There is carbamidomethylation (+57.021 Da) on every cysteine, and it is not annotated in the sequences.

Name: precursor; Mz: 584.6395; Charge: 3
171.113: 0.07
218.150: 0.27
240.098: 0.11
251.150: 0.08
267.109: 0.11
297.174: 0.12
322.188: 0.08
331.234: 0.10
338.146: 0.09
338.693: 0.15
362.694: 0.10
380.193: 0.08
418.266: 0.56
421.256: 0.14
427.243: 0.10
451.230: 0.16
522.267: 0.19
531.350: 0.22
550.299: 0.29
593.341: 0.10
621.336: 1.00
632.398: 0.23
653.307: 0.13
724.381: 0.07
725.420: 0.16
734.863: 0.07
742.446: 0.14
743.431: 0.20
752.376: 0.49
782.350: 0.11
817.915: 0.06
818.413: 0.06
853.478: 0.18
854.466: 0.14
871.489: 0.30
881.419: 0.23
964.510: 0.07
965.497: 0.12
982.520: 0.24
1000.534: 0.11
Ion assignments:
mz,ion
621.336,b6
418.266,y4
752.376,b7
871.489,y8
550.299,b5
218.150,y2
982.520,y9-H2O
632.398,y6
881.419,b8
531.350,y5
743.431,y7
853.478,y8-H2O
725.420,y7-H2O
451.230,int(AIHE)
854.466,y8-NH3
421.256,b4
240.098,int(QQ[Ammonia-loss])
1000.534,y9
267.109,int(HE)
331.234,y3
427.243,y8-H2O++
593.341,a6
338.146,int(HEA)
251.150,int(IH)
380.193,int(IHE)
322.188,int(AIH)
724.381,a7
171.113,b2
734.863,y13++
818.413,y15-NH3++
817.915,y15-H2O++
What it could be:
1. VAIHEAMEQQ[Ammonia-loss]TISIAK - 50%
2. VAIHEAMEQ[Ammonia-loss]QTISIAK - 25%

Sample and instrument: Taxonomy: Saccharomyces cerevisiae. Protease used: trypsin. Data were collected on Orbitrap Fusion Lumos.